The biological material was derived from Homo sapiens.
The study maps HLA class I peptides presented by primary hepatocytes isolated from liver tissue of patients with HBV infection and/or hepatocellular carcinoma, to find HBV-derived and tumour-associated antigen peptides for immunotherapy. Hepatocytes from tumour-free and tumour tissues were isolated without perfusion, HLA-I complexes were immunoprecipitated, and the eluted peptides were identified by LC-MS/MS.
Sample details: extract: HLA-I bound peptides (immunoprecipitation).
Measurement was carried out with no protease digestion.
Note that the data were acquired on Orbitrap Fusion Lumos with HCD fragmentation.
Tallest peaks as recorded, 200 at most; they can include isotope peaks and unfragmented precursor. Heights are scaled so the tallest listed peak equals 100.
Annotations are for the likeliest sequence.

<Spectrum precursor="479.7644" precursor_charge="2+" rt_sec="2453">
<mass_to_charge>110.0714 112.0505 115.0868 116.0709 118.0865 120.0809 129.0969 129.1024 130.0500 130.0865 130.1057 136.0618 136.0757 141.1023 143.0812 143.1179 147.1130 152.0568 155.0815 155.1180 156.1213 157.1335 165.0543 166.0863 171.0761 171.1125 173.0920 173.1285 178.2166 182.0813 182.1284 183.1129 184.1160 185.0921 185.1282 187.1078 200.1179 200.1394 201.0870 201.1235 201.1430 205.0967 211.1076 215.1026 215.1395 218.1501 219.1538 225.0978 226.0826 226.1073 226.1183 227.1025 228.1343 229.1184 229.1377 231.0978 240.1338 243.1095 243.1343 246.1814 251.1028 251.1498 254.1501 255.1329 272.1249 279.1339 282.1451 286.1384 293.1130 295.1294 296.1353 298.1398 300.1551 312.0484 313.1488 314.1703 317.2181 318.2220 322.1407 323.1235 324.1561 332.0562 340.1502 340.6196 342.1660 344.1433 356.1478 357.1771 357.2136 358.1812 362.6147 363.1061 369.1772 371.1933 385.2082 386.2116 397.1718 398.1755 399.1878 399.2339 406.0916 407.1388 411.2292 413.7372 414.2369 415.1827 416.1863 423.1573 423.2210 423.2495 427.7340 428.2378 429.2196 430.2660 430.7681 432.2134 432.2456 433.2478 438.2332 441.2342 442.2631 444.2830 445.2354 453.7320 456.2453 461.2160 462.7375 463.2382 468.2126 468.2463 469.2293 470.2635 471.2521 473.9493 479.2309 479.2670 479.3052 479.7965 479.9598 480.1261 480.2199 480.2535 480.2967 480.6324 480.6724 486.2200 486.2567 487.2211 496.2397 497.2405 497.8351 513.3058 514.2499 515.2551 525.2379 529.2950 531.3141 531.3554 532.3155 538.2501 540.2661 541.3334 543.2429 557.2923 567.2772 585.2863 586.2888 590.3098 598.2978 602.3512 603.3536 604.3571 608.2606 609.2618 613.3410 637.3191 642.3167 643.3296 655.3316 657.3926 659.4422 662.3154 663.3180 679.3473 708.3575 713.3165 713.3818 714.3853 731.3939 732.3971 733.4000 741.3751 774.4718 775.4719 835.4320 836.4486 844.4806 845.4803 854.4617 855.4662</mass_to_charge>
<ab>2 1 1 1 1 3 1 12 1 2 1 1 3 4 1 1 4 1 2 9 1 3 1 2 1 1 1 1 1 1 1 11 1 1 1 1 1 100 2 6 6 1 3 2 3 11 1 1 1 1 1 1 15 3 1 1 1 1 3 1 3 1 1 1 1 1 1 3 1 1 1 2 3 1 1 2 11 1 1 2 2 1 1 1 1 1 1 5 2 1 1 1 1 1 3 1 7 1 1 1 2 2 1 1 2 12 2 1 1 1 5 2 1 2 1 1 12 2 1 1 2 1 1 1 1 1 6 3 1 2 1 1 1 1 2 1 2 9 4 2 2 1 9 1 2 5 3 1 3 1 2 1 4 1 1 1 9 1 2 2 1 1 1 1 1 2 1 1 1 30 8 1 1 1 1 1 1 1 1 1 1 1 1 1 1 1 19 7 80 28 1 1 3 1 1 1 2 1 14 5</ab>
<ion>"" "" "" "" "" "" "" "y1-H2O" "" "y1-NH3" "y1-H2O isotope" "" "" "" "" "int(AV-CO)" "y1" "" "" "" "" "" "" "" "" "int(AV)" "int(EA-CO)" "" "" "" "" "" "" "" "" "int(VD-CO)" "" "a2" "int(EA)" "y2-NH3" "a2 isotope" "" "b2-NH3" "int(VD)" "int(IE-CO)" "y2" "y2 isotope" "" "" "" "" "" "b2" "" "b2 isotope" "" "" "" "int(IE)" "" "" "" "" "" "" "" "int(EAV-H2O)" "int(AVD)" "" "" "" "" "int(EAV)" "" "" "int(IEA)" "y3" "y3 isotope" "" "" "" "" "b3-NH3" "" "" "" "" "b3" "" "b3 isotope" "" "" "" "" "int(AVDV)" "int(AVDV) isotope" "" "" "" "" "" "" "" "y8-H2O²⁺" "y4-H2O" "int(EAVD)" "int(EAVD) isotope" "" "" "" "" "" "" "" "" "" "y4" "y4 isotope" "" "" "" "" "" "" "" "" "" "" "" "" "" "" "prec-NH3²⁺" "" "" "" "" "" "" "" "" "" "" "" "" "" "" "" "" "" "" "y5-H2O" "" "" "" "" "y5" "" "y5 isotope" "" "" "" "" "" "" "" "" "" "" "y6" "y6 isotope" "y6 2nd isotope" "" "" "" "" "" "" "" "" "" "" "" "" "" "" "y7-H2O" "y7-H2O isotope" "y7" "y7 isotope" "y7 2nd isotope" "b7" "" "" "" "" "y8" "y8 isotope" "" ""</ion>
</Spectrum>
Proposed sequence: NIEAVDVAK
ID confidence: 99%
Molecular formula: C41H71N11O15
Calculated monoisotopic mass: 957.5131 Da
Precursor mass error: +1.2 ppm
Explained intensity: 64%
Bonds covered: 8 of 8
Source protein: Glycine dehydrogenase (decarboxylating), mitochondrial (GLDC, P23378)
Organism: Homo sapiens
Residues whose order the peaks leave open: none